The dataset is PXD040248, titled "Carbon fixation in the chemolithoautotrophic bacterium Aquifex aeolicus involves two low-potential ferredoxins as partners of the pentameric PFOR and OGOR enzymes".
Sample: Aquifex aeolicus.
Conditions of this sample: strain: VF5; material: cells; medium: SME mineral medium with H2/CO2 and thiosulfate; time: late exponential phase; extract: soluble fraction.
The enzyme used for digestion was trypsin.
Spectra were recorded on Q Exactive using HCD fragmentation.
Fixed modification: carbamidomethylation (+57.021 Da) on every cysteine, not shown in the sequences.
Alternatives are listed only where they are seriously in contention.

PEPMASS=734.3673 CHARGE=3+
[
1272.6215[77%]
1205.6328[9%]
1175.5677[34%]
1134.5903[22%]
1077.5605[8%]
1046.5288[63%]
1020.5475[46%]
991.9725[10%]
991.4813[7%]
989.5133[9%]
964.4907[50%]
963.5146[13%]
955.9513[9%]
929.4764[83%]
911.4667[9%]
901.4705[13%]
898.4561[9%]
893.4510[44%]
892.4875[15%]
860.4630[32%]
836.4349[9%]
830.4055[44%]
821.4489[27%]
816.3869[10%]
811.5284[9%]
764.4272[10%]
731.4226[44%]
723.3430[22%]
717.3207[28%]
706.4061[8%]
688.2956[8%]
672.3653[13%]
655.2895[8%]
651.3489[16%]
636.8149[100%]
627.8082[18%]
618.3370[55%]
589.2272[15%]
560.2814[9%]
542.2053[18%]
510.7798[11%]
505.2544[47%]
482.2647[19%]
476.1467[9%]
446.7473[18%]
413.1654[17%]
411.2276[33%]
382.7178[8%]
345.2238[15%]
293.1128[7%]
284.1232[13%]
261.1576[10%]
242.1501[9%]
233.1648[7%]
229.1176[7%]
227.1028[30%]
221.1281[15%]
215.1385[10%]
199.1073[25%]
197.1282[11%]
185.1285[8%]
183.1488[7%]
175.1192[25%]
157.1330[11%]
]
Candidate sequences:
- LKDCAELVPEGEEILCGIR (99%)
Modifications: only the fixed ones
Molecular formula: C93H157N25O32S2
Calculated monoisotopic mass: 2200.0868 Da
Mass error: -3.1 ppm
Intensity explained: 58%
Protein match: Uncharacterized protein (aq_374, O66697)
Position in protein: 300-318
Organism: Aquifex aeolicus
Ion assignments:
  175.1192 y1
  197.1282 internal VP
  199.1073 internal PE-28
  227.1028 internal PE
  284.1232 internal PEG
  345.2238 y3
  413.1654 internal PEGE
  476.1467 internal DCAE
  505.2544 y4
  542.2053 internal PEGEE
  618.3370 y5
  627.8082 y11-18(2+)
  636.8149 y11(2+)
  655.2895 internal PEGEEI
  717.3207 b6
  731.4226 y6
  830.4055 b7
  860.4630 y7
  911.4667 b8-18
  929.4764 b8
  989.5133 y8
  1046.5288 y9
  1175.5677 y10
  1272.6215 y11